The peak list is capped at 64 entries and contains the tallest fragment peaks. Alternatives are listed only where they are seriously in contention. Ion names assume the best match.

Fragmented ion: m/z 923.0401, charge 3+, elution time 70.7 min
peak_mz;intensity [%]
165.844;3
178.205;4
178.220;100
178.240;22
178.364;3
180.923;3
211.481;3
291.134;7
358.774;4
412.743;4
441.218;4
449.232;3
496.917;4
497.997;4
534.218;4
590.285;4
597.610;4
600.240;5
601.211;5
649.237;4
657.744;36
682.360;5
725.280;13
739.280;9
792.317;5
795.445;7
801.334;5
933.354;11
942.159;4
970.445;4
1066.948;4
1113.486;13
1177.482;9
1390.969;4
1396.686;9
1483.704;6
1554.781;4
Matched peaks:
ion	m/z
y7	801.33
y11	1177.48
b5	601.21
b8 +FNA	933.35
b10^2 +HE	600.24
b11^2 +D	657.74
b12^2 +Y	739.28
y11-CH4SO	1113.49
b11-NH3^2	649.24
Putative peptide: SC[Carbamidomethyl]SHEFNAHEDYISGMTFASDSM[Oxidation]K - fair, 70%; alternatively SC[Carbamidomethyl]SHEFNAHEDYISGM[Oxidation]TFASDSMK - speculative, 20%
Too few site-determining ions to place the modification firmly.

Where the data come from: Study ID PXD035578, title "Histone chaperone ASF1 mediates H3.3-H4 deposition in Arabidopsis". Organism of origin: Arabidopsis thaliana. The sample: strain: Col-0; method: IP-MS, 140 min gradient, Orbitrap. Proteins were subjected to digestion with trypsin. The method of fragmentation was HCD.